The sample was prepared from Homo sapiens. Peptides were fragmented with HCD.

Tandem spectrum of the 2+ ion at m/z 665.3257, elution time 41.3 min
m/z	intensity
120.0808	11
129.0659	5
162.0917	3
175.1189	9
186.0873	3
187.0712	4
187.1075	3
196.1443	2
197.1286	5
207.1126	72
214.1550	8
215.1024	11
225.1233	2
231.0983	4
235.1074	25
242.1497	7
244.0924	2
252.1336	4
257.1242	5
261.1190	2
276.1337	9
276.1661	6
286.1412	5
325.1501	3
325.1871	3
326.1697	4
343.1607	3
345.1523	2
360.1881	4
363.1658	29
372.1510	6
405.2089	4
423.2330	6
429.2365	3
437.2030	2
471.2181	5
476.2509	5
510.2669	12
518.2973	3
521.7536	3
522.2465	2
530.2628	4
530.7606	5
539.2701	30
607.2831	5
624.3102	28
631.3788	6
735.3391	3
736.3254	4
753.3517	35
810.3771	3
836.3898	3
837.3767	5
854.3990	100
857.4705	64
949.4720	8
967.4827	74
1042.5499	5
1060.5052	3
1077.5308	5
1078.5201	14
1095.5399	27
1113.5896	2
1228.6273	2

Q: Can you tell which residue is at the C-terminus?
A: Arginine [R].

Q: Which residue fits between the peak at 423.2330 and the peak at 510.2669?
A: For a gap of 87.0339, the match is serine (S), with residue mass 87.0320.

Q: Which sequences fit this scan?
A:
1) SFQLTENSFTR 99%

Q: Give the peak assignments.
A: y1 175.1189, y2 276.1661, y3 423.2330, y4 510.2669, y5 624.3102, y6 753.3517, y7 854.3990, y8 967.4827, y9 1095.5399, b2 235.1074, b3 363.1658, b4 476.2509, y5-NH3 607.2831, y6-H2O 735.3391, y6-NH3 736.3254, y7-H2O 836.3898, y7-NH3 837.3767, y8-H2O 949.4720, y9-H2O 1077.5308, y9-NH3 1078.5201, y9-H2O 2+ 539.2701, b3-H2O 345.1523, a2 207.1126, internal QL-CO 214.1550, internal TE 231.0983, internal QL 242.1497, internal EN 244.0924, internal FQ 276.1337, imm F 120.0808

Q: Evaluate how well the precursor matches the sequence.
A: From the calculated m/z, 665.3253, an error of +0.6 ppm follows.

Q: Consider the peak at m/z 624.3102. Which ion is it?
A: The peak at m/z 624.3102 is the ion y5, which here means the last 5 residues (NSFTR), charge 1+.